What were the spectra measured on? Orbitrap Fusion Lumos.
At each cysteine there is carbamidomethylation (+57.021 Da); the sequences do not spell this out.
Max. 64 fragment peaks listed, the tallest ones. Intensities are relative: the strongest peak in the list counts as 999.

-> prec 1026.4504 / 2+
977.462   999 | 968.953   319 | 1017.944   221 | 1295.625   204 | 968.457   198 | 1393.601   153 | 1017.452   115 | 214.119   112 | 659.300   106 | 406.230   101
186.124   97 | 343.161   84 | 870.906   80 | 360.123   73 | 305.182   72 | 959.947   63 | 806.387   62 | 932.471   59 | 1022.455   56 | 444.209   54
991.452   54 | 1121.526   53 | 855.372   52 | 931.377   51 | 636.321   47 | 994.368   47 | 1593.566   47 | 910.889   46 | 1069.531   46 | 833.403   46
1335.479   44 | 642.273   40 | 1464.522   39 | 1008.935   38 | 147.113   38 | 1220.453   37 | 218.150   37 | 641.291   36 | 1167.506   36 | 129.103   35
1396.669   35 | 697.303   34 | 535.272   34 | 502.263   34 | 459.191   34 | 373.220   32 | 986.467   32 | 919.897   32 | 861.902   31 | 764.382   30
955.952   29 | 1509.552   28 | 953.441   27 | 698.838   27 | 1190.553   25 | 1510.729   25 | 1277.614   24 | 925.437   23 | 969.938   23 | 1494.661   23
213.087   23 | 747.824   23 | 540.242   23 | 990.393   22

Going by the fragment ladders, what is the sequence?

With a charge of 2+, the precursor at m/z 1026.4504 amounts to 2050.886 Da as a neutral molecule.

From a start of water plus a proton (19.018), the y ions read from the C-terminal end:
y1 147.113: +128.095 = K
y2 218.150: +71.037 = A
y3 305.182: +87.032 = S
y4 406.230: +101.048 = T
y5 535.272: +129.042 = E
y6 636.321: +101.049 = T
y7 764.382: +128.061 = Q
y8 931.377: +166.995 = S(+79.97)
y10 1167.506: +236.129 = a gap that may be H + V (this step gives no order)
y12 1393.601: +226.095 = a gap that may be E + P (this step gives no order)
y13 1494.661: +101.060 = T
Whole peptide (MH+) minus the last y ion: 557.23 = a gap that this step does not resolve

Beginning at a proton (1.007), read the b ions from the N-terminus:
b2 214.119: +213.112 = a gap that may be G + R, or N + V (this step gives no order)
b3 343.161: +129.042 = E
b4 444.209: +101.048 = T
b6 659.300: +215.091 = a gap that may be N + T, or Q + S (this step gives no order)
b 1022.455: +363.155 = a gap that this step does not resolve
b 1121.526: +99.071 = V

b 444.209 plus y 1494.661 differs from the neutral mass plus two protons by 114.03 = N
b 1022.455 plus y 1167.506 differs from the neutral mass plus two protons by 137.06 = H

Together the steps give [213.112 Da]ETNT[226.095 Da]HVS(+79.97)QTETSAK, with each open stretch written as its mass.

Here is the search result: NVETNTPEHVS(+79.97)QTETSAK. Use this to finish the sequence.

- NV: calculated 213.111, observed 213.112
- PE: calculated 226.095, observed 226.095
Its calculated mass is 2050.884 Da, and the precursor gives 2050.886.

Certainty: 99%
Assigned peaks: y1 at 147.113, y2 at 218.150, y3 at 305.182, y4 at 406.230, y5 at 535.272, y6 at 636.321, y7 at 764.382, y8 at 931.377, y10 at 1167.506, y12 at 1393.601, y12^2 at 697.303, y13 at 1494.661, y13^2 at 747.824, y15^2 at 855.372, y16^2 at 919.897, b2 at 214.119, b3 at 343.161, b4 at 444.209, b6 at 659.300, b9 at 1022.455, b10 at 1121.526, y1-H2O at 129.103, y8-H3PO4 at 833.403, y9-H3PO4 at 932.471, y10-H3PO4 at 1069.531, y12-H3PO4 at 1295.625, y13-H3PO4 at 1396.669, y13-H3PO4^2 at 698.838, y15-H3PO4^2 at 806.387, y16-H3PO4^2 at 870.906, y16-H2O^2 at 910.889, b5-H2O at 540.242, b6-H2O at 641.291, b6-NH3 at 642.273, b11-H3PO4 at 1190.553, a2 at 186.124, p-H3PO4^2 at 977.462, p-H2O^2 at 1017.452, p-NH3^2 at 1017.944